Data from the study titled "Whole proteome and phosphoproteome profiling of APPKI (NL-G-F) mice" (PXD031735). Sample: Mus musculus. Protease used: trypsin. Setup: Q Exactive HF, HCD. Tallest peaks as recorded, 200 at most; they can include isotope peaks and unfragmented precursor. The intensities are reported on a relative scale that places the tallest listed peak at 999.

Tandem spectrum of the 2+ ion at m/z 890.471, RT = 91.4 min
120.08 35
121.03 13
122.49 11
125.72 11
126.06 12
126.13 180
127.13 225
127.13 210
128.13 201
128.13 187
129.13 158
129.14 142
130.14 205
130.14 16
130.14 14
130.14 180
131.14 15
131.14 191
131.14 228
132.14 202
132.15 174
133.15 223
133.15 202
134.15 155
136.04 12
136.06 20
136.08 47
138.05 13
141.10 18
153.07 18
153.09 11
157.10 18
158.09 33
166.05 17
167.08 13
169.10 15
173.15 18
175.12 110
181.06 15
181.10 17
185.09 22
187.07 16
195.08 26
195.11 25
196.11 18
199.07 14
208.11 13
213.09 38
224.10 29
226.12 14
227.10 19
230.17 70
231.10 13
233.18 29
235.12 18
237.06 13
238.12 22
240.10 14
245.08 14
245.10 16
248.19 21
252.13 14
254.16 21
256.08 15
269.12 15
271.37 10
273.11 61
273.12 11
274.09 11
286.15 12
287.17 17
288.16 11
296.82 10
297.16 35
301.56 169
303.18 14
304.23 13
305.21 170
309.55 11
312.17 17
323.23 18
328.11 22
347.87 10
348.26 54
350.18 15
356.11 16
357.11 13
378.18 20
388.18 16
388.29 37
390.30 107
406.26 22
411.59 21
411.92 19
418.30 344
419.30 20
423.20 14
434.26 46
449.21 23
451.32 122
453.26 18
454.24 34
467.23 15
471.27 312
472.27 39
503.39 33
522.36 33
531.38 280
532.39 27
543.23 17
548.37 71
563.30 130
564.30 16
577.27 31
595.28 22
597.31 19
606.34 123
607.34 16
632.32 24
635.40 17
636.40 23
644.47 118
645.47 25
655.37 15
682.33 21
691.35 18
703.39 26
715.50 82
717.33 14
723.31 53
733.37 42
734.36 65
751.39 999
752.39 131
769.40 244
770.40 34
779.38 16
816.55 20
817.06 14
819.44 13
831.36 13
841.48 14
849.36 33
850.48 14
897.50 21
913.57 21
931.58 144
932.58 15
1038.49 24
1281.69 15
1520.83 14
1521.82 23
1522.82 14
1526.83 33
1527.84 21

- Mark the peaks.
  175.12 y1 | 303.18 y2 | 471.27 y4 | 849.36 y8 | 418.30 b1 | 531.38 b2 | 644.47 b3 | 715.50 b4 | 816.55 b5 | 931.58 b6 | 158.09 y1-NH3 | 286.15 y2-NH3 | 453.26 y4-H2O | 454.24 y4-NH3 | 597.31 y6-H3PO4 | 751.39 y8-H3PO4 | 831.36 y8-H2O | 1038.49 y11-H3PO4 | 913.57 b6-H2O | 390.30 a1 | 503.39 a2 | 841.48 parent-H3PO4++ | 141.10 internal PA-CO | 169.10 internal PA | 185.09 internal DP-CO | 213.09 internal DP | 297.16 internal PAQ | 305.21 intact tag | 126.13 reporter ion | 127.13 reporter ion | 127.13 reporter ion | 128.13 reporter ion | 128.13 reporter ion | 129.13 reporter ion | 129.14 reporter ion | 130.14 reporter ion | 130.14 reporter ion | 130.14 reporter ion | 130.14 reporter ion | 131.14 reporter ion | 131.14 reporter ion | 131.14 reporter ion | 132.14 reporter ion | 132.15 reporter ion | 133.15 reporter ion | 133.15 reporter ion | 134.15 reporter ion | 419.30 b1 isotope | 472.27 y4 isotope | 532.39 b2 isotope | 645.47 b3 isotope | 752.39 y8-H3PO4 isotope | 932.58 b6 isotope

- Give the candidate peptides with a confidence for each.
  1) [+304.2071]-LLLATDPGGS[+79.9663]PAQR, confident

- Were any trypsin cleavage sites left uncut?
  Missed sites: 0.

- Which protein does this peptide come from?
  Alpha-tubulin N-acetyltransferase 1 (Atat1, Q8K341), residues 306 to 319.

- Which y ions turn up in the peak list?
  y1, y2, y4 and y8.